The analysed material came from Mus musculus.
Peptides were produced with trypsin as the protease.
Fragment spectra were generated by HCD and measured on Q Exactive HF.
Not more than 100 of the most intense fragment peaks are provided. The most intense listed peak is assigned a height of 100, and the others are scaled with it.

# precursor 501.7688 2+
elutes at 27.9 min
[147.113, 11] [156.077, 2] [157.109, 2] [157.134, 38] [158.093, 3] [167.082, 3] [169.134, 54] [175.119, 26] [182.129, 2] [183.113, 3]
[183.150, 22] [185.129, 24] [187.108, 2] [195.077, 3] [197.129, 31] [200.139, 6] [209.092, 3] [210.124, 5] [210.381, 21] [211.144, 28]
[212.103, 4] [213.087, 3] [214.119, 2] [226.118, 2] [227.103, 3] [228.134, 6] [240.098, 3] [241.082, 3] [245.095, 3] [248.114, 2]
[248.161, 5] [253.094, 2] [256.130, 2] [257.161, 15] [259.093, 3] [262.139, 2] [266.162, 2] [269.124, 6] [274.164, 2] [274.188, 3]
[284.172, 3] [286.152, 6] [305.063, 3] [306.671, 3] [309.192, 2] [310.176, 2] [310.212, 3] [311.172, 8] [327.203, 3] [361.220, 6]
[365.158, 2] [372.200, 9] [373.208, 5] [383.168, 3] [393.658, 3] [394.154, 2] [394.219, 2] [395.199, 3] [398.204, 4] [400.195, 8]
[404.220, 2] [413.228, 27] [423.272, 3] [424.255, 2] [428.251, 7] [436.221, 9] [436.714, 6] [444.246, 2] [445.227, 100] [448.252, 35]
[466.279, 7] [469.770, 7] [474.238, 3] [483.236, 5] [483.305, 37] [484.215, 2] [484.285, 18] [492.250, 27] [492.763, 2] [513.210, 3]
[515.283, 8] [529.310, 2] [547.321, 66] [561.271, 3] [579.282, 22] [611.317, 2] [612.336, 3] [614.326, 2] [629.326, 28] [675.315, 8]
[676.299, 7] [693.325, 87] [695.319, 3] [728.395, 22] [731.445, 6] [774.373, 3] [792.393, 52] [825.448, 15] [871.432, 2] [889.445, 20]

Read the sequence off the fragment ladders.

The neutral mass is 1001.523 Da for the 2+ precursor at m/z 501.7688.

The y-ion series, read from the C-terminus, with a start of 19.018 (water plus a proton):
y1 147.113: +128.095 = K
y2 248.161: +101.048 = T
y3 395.199: +147.038 = M(+15.99)
y4 492.250: +97.051 = P
y5 579.282: +87.032 = S
y6 693.325: +114.043 = N
y7 792.393: +99.068 = V
y8 889.445: +97.052 = P
Spacing between the final y ion and MH+: 113.09 = L/I

Reading the b ions from the N-terminus, with a proton (1.007) as the start:
b2 211.144: +210.137 = a gap (could be L/I + P, in either order)
b3 310.212: +99.068 = V
b4 424.255: +114.043 = N

We match the spectrum to LPVNSPM(ox)TK, calculated mass 1001.522 Da. The mass differences alone cannot distinguish L from I.

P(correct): 98%
Annotated peaks:
mz,ion
147.11,y1
183.15,a2
211.14,b2
248.16,y2
310.21,b3
311.17,internal-PVN
395.20,y3
398.20,internal-PVNS
413.23,y8-CH4SO^2+
424.26,b4
428.25,y4-CH4SO
436.22,y8-H2O^2+
436.71,y8-NH3^2+
445.23,y8^2+
469.77,precursor-CH4SO^2+
474.24,y4-H2O
492.25,y4
492.76,precursor-H2O^2+
515.28,y5-CH4SO
561.27,y5-H2O
579.28,y5
629.33,y6-CH4SO
675.32,y6-H2O
676.30,y6-NH3
693.33,y6
728.40,y7-CH4SO
792.39,y7
825.45,y8-CH4SO
871.43,y8-H2O
889.45,y8